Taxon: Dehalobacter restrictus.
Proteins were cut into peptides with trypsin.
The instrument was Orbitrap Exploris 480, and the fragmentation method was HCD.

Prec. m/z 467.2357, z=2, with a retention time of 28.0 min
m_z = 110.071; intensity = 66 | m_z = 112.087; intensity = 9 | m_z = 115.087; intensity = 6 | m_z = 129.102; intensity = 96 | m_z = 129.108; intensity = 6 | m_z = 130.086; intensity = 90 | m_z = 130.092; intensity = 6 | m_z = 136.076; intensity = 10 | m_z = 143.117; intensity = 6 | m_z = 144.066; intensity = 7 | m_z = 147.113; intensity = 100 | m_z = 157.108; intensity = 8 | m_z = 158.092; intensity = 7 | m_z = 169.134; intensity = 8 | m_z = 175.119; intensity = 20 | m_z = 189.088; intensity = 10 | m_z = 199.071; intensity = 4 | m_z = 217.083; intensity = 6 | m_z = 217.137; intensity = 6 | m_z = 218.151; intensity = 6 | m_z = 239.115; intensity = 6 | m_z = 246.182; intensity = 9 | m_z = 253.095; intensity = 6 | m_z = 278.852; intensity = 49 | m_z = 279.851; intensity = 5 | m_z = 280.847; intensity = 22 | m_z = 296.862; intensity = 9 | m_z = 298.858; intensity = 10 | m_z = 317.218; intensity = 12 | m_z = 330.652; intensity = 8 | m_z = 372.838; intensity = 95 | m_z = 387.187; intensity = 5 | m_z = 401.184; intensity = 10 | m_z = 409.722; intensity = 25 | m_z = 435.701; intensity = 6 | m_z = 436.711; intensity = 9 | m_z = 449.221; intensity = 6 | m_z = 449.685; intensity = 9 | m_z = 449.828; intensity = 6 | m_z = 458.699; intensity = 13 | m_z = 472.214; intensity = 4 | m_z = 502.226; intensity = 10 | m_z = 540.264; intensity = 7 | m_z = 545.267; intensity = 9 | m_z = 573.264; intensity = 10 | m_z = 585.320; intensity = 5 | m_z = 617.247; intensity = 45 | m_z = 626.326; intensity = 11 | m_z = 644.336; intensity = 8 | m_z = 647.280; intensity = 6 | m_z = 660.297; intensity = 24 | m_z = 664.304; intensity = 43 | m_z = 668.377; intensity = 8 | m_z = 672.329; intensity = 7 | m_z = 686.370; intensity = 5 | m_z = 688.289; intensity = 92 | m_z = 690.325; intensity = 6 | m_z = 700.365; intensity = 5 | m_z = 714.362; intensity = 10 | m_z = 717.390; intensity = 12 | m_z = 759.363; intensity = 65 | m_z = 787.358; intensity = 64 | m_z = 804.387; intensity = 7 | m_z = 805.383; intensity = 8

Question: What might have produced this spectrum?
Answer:
#1 DTERDAVK - very strong

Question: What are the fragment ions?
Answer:
mz,ion
147.113,y1
129.102,y1-18
688.289,b6
130.086,y1-17
759.363,a7
787.358,b7
617.247,b5
409.722,y7^2+
660.297,a6
317.218,y3
717.390,y6
189.088,a2
502.226,b4
112.087,immonium R-17
246.182,y2
217.083,b2
700.365,y6-17
199.071,b2-18
472.214,int ERDA

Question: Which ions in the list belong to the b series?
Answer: b2, b4, b5, b6 and b7.